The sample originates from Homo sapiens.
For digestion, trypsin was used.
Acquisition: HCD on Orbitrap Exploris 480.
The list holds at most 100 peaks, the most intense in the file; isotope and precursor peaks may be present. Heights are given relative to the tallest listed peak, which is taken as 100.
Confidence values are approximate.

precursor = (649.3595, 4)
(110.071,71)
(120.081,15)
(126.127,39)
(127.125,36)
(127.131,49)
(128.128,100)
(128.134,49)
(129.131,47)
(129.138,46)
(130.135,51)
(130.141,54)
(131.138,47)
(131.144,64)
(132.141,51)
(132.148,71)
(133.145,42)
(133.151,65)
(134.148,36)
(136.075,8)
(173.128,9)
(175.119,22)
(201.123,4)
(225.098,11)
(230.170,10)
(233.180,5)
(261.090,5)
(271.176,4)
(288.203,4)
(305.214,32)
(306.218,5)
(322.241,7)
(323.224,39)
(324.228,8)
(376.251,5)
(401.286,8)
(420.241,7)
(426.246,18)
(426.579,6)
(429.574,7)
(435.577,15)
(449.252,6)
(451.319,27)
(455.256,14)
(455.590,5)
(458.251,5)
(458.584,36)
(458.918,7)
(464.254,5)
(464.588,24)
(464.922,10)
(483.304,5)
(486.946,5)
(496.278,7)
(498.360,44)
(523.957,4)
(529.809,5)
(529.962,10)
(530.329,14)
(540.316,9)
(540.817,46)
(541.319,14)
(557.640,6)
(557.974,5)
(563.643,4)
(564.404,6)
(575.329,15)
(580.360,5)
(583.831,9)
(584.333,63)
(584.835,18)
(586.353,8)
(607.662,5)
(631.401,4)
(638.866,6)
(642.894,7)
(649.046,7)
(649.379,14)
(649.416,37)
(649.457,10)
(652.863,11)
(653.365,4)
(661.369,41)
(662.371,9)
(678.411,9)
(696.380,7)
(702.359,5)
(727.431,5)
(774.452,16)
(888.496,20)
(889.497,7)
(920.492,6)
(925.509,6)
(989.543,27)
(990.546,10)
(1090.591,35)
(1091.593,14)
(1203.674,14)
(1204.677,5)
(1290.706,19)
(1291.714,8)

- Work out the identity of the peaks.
  175.12 = y(1)+ +R | 288.20 = y(2)+ +L | 401.29 = y(3)+ +I | 530.33 = y(4)+ +E | 661.37 = y(5)+ +M | 774.45 = y(6)+ +I | 888.50 = y(7)+ +N | 989.54 = y(8)+ +T | 1090.59 = y(9)+ +T | 1203.67 = y(10)+ +L | 1290.71 = y(11)+ +S | 483.30 = b(3)++ +(+304.21)-NNK(+304.21) | 540.82 = b(4)++ +D | 584.33 = b(5)++ +S | 652.86 = b(6)++ +H | 435.58 = b(6)+++ | 696.38 = b(7)++ +S | 464.59 = b(7)+++ | 607.66 = b(11)+++ | 271.18 = y(2)-NH3+ | 575.33 = b(5)-H2O++ | 173.13 = int SL-CO | 201.12 = int SL | 225.10 = int SH | 261.09 = int ME | 110.07 = Imm-H | 305.21 = cleaved tag | 126.13 = tag reporter | 127.13 = tag reporter | 127.13 = tag reporter | 128.13 = tag reporter | 128.13 = tag reporter | 129.13 = tag reporter | 129.14 = tag reporter | 130.14 = tag reporter | 130.14 = tag reporter | 131.14 = tag reporter | 131.14 = tag reporter | 132.14 = tag reporter | 132.15 = tag reporter | 133.15 = tag reporter | 133.15 = tag reporter | 134.15 = tag reporter | 306.22 = cleaved tag 13C | 464.92 = b(7)+++ 13C | 541.32 = b(4)++ 13C | 584.84 = b(5)++ 13C | 653.37 = b(6)++ 13C | 662.37 = y(5)+ 13C | 889.50 = y(7)+ 13C | 990.55 = y(8)+ 13C | 1091.59 = y(9)+ 13C | 1204.68 = y(10)+ 13C | 1291.71 = y(11)+ 13C

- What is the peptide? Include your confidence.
  (+304.21)-NNK(+304.21)DSHSLTTNIMEILR [secure]

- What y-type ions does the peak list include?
  y1, y2, y3, y4, y5, y6, y7, y8, y9, y10 and y11.